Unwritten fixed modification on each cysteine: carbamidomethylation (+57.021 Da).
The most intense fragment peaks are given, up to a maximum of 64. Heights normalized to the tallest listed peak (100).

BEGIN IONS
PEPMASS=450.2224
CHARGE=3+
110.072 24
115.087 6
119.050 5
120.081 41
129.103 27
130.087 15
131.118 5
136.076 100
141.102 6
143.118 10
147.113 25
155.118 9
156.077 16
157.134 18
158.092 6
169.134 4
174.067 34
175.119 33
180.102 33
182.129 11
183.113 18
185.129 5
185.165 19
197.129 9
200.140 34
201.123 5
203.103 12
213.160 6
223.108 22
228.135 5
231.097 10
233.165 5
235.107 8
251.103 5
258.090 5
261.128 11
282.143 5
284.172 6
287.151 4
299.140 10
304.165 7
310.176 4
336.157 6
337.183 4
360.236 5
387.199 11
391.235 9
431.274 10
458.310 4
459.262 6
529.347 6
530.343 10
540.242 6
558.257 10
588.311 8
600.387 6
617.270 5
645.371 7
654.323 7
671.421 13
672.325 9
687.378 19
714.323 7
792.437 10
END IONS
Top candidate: YYTEFDVAGKR - 0.99
Mods: none | Calculated monoisotopic mass: 1347.6459 Da | Precursor error: -0.4 ppm | Matched intensity: 29% | Bond coverage: 6 of 10 | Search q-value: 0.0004 | Order not shown by the fragments: Y1-E4, G9-K10
Interpreted peaks: 175.119 y1 | 360.236 y3 | 431.274 y4 | 530.343 y5 | 645.371 y6 | 792.437 y7 | 158.092 y1-NH3 | 299.140 a2 | 228.135 internal VAG | 120.081 F immonium | 136.076 Y immonium

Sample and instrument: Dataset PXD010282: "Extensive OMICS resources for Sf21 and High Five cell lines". Organisms in this study: Spodoptera frugiperda and Trichoplusia ni. Sample conditions: strain: Sf21; material: cells; extract: tryptic peptides, high pH reversed-phase prefractionated; method: MaxQuant Andromeda peak list, HCD FTMS. Peptides were produced with trypsin as the protease. Peaks come from MaxQuant's processed lists, in which most multiply charged fragments are given as 1+.